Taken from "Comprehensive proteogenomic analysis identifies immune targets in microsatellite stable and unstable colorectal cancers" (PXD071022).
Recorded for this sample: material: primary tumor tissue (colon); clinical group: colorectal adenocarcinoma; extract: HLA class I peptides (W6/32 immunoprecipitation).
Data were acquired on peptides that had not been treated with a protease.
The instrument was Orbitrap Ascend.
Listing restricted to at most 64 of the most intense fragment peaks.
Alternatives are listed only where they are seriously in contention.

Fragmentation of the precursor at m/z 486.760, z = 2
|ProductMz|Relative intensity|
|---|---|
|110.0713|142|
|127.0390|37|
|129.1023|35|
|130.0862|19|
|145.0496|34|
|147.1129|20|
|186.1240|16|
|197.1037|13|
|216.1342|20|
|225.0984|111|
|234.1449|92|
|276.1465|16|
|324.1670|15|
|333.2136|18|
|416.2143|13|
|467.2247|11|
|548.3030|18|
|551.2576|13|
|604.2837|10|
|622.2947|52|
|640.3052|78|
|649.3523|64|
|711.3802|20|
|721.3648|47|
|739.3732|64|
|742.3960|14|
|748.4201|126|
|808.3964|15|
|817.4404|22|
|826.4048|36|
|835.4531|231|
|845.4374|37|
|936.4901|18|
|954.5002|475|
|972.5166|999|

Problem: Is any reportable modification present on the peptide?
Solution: None to report.

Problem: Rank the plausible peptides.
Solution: HSVTGSAVSK
Confidence: confident, 99%

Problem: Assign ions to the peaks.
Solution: [(972.5166, "parent"), (835.4531, "y9"), (110.0713, "imm(H)"), (748.4201, "y8"), (225.0984, "b2"), (234.1449, "y2"), (640.3052, "b7"), (739.3732, "b8"), (649.3523, "y7"), (622.2947, "b7-H2O"), (721.3648, "b8-H2O"), (826.4048, "b9"), (129.1023, "y1-H2O"), (817.4404, "y9-H2O"), (711.3802, "a8"), (147.1129, "y1"), (216.1342, "y2-H2O"), (130.0862, "y1-NH3"), (548.3030, "y6"), (333.2136, "y3"), (808.3964, "b9-H2O"), (324.1670, "b3"), (551.2576, "b6-H2O"), (197.1037, "a2")]